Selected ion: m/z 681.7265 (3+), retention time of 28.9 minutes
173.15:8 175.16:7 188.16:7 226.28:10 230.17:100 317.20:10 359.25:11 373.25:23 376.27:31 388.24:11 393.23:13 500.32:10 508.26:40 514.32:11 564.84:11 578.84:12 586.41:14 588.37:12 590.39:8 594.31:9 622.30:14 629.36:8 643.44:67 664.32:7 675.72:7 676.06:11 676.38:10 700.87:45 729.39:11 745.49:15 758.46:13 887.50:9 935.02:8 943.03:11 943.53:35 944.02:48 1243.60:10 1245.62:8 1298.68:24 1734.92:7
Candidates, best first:
#1 [TMT6plex]-SAK[TMT6plex]PGQEEDGPLK[TMT6plex] - high, 99%
Error: -1.9 ppm
Bond coverage: 9 of 12
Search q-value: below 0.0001
Protein match: Transcription initiation factor TFIID subunit 6 (TAF6, P49848)
Organism: Homo sapiens
Measured neutral mass: 2042.158 Da
Residues whose order the peaks leave open: P4-Q6, P11-L12
Fragment ions:
230.17 whole tag
317.20 b1
359.25 y1-17
373.25 b3^2+
376.27 y1
388.24 b2
514.32 b6^2+
578.84 b7^2+
586.41 y3
643.44 y4
675.72 prec-18^3+
676.06 prec-17^3+
700.87 b9^2+
729.39 b10^2+
745.49 b3
758.46 y5
887.50 y6
1298.68 y10

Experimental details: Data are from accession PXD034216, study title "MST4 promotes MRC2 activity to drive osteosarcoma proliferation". Sample origin: Homo sapiens. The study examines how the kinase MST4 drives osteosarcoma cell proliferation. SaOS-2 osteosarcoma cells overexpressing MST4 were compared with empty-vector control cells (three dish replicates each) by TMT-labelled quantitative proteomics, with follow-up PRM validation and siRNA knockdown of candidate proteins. Recorded for this sample: strain: SaOS-2; material: osteosarcoma cells; tmt mix: MST4 overexpression and empty vector control, three replicates each. The proteins underwent trypsin digestion. Peptides were fragmented with HCD and the spectra were recorded on Orbitrap Fusion.